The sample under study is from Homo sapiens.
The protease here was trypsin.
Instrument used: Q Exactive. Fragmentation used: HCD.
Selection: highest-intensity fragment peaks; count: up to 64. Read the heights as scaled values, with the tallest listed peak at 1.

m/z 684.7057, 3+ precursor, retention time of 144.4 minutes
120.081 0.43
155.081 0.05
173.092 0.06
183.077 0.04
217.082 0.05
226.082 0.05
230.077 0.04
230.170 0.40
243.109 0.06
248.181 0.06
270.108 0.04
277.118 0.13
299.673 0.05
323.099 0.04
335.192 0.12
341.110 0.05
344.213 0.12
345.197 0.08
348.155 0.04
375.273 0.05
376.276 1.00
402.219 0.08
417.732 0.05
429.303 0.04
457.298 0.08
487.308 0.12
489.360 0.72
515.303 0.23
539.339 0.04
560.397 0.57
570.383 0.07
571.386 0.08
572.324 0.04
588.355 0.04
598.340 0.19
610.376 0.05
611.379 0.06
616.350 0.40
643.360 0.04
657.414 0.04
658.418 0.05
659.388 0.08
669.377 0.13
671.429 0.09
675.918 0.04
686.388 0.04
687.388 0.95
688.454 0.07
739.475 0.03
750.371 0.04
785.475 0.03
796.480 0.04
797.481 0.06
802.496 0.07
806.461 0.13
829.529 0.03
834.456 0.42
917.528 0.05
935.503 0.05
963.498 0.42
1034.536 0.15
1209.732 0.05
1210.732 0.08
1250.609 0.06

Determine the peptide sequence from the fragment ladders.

Precursor at m/z 684.7057 and 3+, hence neutral mass 2051.095 Da.

y ions in order from the C-terminus, measured from water plus a proton (19.018):
y1 376.276: +357.258 = K(+229.16)
y2 489.360: +113.084 = L/I
y3 560.397: +71.037 = A
y4 688.454: +128.057 = Q
y5 802.496: +114.042 = N
y6 917.528: +115.032 = D
What is left from the last y ion to MH+: 1134.57 = an unread stretch

Take a proton (1.007) as the start and read the b series from the N-terminus:
b1 345.197: +344.190 = D with the terminal +229.16
b2 402.219: +57.022 = G
b3 515.303: +113.084 = L/I
b4 616.350: +101.047 = T
b5 687.388: +71.038 = A
b6 834.456: +147.068 = F
b7 963.498: +129.042 = E
b8 1034.536: +71.038 = A
b10 1250.609: +216.073 = maybe D + T, or E + S; order not shown

Across the two ladders, b 1034.536 to the complement of y 917.528: 101.05 = T

Match = [+229.1629]-DGLTAFEATDNQAIK[+229.1629], mass (calc.) = 2051.094 Da. The ladders do not distinguish L from I.

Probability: 0.99
Peak assignments:
- 120.081: imm(F)
- 155.081: internal TA-H2O
- 173.092: internal TA
- 217.082: internal TD
- 230.077: internal DN
- 230.170: intact tag
- 243.109: internal NQ
- 277.118: internal FE
- 345.197: b1
- 348.155: internal AFE
- 376.276: y1
- 402.219: b2
- 487.308: a3
- 489.360: y2
- 515.303: b3
- 560.397: y3
- 588.355: a4
- 598.340: b4-H2O
- 616.350: b4
- 659.388: a5
- 669.377: b5-H2O
- 671.429: y4-NH3
- 687.388: b5
- 688.454: y4
- 785.475: y5-NH3
- 802.496: y5
- 806.461: a6
- 834.456: b6
- 917.528: y6
- 935.503: a7
- 963.498: b7
- 1034.536: b8
- 1250.609: b10